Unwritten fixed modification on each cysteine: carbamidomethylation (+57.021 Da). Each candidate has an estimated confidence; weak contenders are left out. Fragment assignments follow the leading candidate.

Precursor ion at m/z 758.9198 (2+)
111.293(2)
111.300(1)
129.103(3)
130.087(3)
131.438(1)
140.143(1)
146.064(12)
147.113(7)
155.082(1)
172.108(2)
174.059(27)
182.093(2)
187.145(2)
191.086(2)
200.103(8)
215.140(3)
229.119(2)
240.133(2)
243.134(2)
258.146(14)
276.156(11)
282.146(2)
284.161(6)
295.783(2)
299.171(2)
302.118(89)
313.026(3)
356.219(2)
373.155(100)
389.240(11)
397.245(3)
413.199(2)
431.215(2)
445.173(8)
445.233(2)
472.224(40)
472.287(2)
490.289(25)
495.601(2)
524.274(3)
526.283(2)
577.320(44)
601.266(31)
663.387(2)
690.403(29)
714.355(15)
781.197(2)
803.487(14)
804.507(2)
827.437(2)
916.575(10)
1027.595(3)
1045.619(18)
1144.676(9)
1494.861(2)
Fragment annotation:
* 147.113 = y1 +K
* 276.156 = y2 +E
* 389.240 = y3 +L
* 490.289 = y4 +T
* 577.320 = y5 +S
* 690.403 = y6 +L
* 803.487 = y7 +L
* 916.575 = y8 +L
* 1045.619 = y9 +E
* 1144.676 = y10 +V
* 174.059 = b1 +(ac)-M
* 302.118 = b2 +Q
* 373.155 = b3 +A
* 472.224 = b4 +V
* 601.266 = b5 +E
* 714.355 = b6 +L
* 827.437 = b7 +L
* 129.103 = y1-H2O
* 130.087 = y1-NH3
* 258.146 = y2-H2O
* 1027.595 = y9-H2O
* 663.387 = y12-H2O²⁺
* 146.064 = a1
* 172.108 = internal QA-CO
* 187.145 = internal TL-CO
* 200.103 = internal QA
* 215.140 = internal TL
* 229.119 = internal VE
* 243.134 = internal EL
* 299.171 = internal QAV
* 356.219 = internal ELL
* 431.215 = internal STLE
Interpretation: (ac)-MQAVELLLSTLEK - very strong
PTMs: acetylation on the N-terminus
Molecular formula: C67H117N15O22S
Calculated mass: 1515.8218 Da
Explained intensity: 91%
Backbone bonds with an ion: 12 of 12
Protein's organism: Homo sapiens
Neutral mass: 1515.825 Da

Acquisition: The sample material stems from Homo sapiens. Fragmentation was carried out by HCD.